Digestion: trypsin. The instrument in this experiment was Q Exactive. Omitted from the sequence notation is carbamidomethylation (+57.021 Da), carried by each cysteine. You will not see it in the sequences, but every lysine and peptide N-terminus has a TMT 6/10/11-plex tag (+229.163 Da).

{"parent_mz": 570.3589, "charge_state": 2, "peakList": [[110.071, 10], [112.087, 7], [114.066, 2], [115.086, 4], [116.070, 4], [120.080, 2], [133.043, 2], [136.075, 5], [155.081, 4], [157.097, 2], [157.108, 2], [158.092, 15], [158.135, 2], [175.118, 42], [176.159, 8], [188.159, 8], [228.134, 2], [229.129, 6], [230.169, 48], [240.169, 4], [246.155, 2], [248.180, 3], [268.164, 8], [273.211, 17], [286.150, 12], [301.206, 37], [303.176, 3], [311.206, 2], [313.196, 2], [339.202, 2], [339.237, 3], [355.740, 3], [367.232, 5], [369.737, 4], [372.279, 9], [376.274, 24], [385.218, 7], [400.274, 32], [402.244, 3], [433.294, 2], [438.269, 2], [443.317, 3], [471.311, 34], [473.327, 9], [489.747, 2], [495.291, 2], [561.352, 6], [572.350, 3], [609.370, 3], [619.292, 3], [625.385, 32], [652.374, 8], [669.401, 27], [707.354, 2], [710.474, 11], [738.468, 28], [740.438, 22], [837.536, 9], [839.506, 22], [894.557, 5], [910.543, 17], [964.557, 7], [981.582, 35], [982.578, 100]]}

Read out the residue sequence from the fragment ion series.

Neutral precursor mass: 1138.703 Da, from m/z 570.3589 at charge 2+.

Series: y; read from: C-terminus; start: water plus a proton (19.018):
y1 175.118: +156.100 = R
y2 246.155: +71.037 = A
y3 303.176: +57.021 = G
y4 402.244: +99.068 = V
y6 572.350: +170.106 = a mass that would fit A + V, or G + L/I
y7 669.401: +97.051 = P
y8 740.438: +71.037 = A
y9 839.506: +99.068 = V
Step from the final y ion to the whole peptide (MH+): 300.20 = A with the terminal +229.16

b series from the N-terminal end, starting value H+ (1.007):
b1 301.206: +300.199 = A with the terminal +229.16
b2 400.274: +99.068 = V
b3 471.311: +71.037 = A
b5 625.385: +154.074 = a mass that would fit G + P
b6 738.468: +113.083 = L/I
b7 837.536: +99.068 = V
b8 894.557: +57.021 = G
Gap between the last b ion and the whole peptide (MH+, less water): 227.14 = a mass that would fit A + R, or L/I + N, or Q + V

Joining the ladders at b 625.385 and y 572.350: 57.02 = G

Peptide match AVAPGIVGAR; calc. mass 1138.703 Da. Caveat: nothing in these steps tells L from I.

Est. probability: 0.99
Peak identities: 112.087 is imm R-NH3, 155.081 is int(PG), 157.097 is int(VG), 157.108 is y1-H2O, 158.092 is y1-NH3, 175.118 is y1, 228.134 is int(VGA), 229.129 is y2-NH3, 230.169 is whole tag, 246.155 is y2, 268.164 is int(VAP), 273.211 is a1, 286.150 is y3-NH3, 301.206 is b1, 303.176 is y3, 339.202 is int(APGI), 367.232 is int(PGIV), 372.279 is a2, 385.218 is y4-NH3, 400.274 is b2, 402.244 is y4, 443.317 is a3, 471.311 is b3, 495.291 is int(PGIVGA), 561.352 is precursor-H2O++, 572.350 is y6, 625.385 is b5, 652.374 is y7-NH3, 669.401 is y7, 710.474 is a6, 738.468 is b6, 740.438 is y8, 837.536 is b7, 839.506 is y9, 894.557 is b8